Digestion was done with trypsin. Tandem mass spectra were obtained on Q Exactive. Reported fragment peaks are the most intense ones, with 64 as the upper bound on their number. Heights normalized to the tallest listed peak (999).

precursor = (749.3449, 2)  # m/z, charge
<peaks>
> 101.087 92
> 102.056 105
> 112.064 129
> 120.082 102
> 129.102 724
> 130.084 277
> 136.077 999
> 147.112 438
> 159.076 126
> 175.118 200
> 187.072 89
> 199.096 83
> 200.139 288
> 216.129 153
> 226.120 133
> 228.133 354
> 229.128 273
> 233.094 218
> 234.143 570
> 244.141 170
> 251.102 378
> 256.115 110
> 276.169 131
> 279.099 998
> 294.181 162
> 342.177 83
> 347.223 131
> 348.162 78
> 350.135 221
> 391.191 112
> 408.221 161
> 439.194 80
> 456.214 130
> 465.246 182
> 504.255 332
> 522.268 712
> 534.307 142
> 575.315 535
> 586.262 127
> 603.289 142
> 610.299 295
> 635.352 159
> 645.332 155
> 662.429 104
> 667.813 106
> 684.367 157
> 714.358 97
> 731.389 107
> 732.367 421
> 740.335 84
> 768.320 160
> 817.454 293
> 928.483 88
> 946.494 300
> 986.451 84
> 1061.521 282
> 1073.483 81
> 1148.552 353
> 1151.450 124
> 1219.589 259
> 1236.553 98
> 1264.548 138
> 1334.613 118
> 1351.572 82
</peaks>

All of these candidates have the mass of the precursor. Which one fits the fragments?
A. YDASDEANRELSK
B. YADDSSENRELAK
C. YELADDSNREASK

The peptide is YDASDEANRELSK (A).

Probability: 99%
Annotated peaks: imm. E = 102.06; y1-H2O = 129.10; y1-NH3 = 130.08; imm. Y = 136.08; y1 = 147.11; int(AS) = 159.08; int(DA) = 187.07; y2 = 234.14; a2 = 251.10; b2 = 279.10; y3 = 347.22; b3 = 350.14; y8-NH3²⁺ = 465.25; y9-H2O²⁺ = 522.27; y11²⁺ = 610.30; y12²⁺ = 667.81; p-H2O²⁺ = 740.34; y7 = 817.45; y8-H2O = 928.48; y8 = 946.49; y9 = 1061.52; y10 = 1148.55; b10 = 1151.45; y11 = 1219.59; a11 = 1236.55; b11 = 1264.55; y12 = 1334.61; b12 = 1351.57